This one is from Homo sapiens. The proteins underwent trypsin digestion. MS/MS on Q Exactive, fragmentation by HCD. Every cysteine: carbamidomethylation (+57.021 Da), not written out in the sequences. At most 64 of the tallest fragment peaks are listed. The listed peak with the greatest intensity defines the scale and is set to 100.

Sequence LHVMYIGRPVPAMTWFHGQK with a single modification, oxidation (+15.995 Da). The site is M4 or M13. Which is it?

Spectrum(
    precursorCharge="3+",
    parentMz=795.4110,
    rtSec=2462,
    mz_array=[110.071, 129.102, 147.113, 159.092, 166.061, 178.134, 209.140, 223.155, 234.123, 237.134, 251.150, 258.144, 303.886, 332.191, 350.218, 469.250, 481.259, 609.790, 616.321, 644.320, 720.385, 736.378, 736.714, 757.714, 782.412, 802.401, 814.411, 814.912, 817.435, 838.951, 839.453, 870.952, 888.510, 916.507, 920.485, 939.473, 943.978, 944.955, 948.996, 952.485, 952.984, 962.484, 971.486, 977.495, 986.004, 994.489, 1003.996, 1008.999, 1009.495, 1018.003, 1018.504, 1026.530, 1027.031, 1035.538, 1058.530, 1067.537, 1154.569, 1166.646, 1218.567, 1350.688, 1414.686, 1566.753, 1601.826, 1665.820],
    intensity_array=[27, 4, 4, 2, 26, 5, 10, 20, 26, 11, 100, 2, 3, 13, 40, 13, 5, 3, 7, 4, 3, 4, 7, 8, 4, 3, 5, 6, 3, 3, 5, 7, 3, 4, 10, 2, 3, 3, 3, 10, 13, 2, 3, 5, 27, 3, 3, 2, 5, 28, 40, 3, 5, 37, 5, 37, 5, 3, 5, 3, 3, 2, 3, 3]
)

The answer is M13, corresponding to LHVMYIGRPVPAM[Oxidation]TWFHGQK. Placement on M13 fits y14++ at 814.411, y15++ at 870.952 and y16++ at 952.485; placement on M4 does not.

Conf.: 0.99
Explained peaks:
imm(H)	110.07
y1-H2O	129.10
y1	147.11
imm(W)	159.09
internal HV-CO	209.14
a2	223.16
internal HV	237.13
b2	251.15
y2-NH3	258.14
y3	332.19
b3	350.22
y4	469.25
b4	481.26
y10++	609.79
y5	616.32
b5	644.32
y19+++	757.71
y14-CH4SO++	782.41
y6	802.40
y14++	814.41
y14++ isotope	814.91
y15-CH4SO++	838.95
y15-CH4SO++ isotope	839.45
y15++	870.95
y16-CH4SO++	920.49
y16-NH3++	943.98
y16++	952.49
y16++ isotope	952.98
y17-CH4SO++	986.00
y17-H2O++	1009.00
y17-NH3++	1009.50
y17++	1018.00
b17-NH3++	1018.50
y18-CH4SO++	1035.54
y18-H2O++	1058.53
y18++	1067.54
y10-CH4SO	1154.57
b10	1166.65
y10	1218.57
y12-CH4SO	1350.69
y12	1414.69